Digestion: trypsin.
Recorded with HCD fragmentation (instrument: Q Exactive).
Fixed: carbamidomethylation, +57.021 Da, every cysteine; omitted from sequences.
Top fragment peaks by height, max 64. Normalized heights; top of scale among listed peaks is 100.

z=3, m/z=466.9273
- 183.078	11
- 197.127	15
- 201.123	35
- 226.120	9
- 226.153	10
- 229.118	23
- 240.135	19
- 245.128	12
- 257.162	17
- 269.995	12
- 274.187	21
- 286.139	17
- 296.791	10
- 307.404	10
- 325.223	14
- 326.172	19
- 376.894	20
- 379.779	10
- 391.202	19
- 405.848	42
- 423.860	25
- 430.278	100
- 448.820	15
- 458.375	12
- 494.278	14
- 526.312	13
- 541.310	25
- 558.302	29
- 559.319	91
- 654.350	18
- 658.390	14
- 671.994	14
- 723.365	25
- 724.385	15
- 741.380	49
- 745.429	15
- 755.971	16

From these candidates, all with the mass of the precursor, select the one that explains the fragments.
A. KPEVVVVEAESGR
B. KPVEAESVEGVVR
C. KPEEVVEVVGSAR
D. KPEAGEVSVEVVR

Choose B, KPVEAESVEGVVR. How many b and y ions does each candidate match? 1 for A, 9 for B, 1 for C and 2 for D.

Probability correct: 0.99
Fragment annotation: y2 (274.187), y4 (430.278), y5 (559.319), y6 (658.390), y7 (745.429), b2 (226.153), b3 (325.223), b6 (654.350), b7 (741.380), y2-17 (257.162), y5-18 (541.310), b7-18 (723.365), internal PV (197.127), internal VE-28 (201.123), internal VE (229.118), internal VEG (286.139), internal PVE (326.172)